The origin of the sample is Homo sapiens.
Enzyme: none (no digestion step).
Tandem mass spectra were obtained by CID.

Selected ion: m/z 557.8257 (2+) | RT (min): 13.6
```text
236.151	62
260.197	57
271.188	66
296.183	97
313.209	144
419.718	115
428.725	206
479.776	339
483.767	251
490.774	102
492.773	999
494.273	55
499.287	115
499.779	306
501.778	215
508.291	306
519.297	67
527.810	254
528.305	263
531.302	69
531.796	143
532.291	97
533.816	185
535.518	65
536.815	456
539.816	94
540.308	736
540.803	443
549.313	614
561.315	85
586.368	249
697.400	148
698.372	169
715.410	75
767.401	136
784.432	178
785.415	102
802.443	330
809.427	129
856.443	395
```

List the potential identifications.
RRSENRVVV (99%)

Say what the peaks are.
- y5, 586.368
- y6, 715.410
- y7, 802.443
- y8^2, 479.776
- b2, 313.209
- b8^2, 499.287
- y6-H2O, 697.400
- y7-H2O, 784.432
- y7-NH3, 785.415
- b2-NH3, 296.183
- b8-NH3^2, 490.774
- precursor-NH3^2, 549.313

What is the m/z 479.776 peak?
That's y8^2 at m/z 479.776, in other words the last 8 residues (RSENRVVV), charge 2+.